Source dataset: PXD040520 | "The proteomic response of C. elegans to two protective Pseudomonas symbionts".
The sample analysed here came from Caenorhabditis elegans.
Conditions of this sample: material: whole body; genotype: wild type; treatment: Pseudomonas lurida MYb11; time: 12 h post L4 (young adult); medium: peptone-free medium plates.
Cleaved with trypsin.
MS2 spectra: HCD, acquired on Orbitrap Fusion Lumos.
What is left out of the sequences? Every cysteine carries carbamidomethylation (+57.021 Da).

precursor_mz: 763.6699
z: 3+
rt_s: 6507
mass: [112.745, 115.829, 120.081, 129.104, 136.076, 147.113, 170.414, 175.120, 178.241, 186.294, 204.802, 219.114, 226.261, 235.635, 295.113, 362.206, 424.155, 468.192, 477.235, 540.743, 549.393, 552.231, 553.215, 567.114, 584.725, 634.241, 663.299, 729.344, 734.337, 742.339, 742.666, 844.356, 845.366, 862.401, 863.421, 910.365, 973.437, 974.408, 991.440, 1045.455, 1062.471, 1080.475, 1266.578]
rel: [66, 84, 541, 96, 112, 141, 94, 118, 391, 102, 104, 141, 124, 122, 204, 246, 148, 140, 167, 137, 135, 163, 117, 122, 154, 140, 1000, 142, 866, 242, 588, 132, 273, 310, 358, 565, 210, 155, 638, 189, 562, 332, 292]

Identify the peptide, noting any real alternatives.
M(ox)FEQTGAELGFAEQAGEDSQK
Certainty: 99%

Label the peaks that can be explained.
663.299 is y6, 734.337 is y7, 991.440 is y9, 910.365 is b8, 1062.471 is y10, 120.081 is imm. F, 1080.475 is b10, 862.401 is y8, 1266.578 is y12, 845.366 is y8-NH3, 362.206 is y3, 742.339 is prec-CH4SO+++, 973.437 is y9-H2O, 295.113 is b2, 1045.455 is y10-NH3, 477.235 is y4, 974.408 is y9-NH3, 424.155 is b3, 147.113 is y1, 219.114 is internal FA, 129.104 is y1-H2O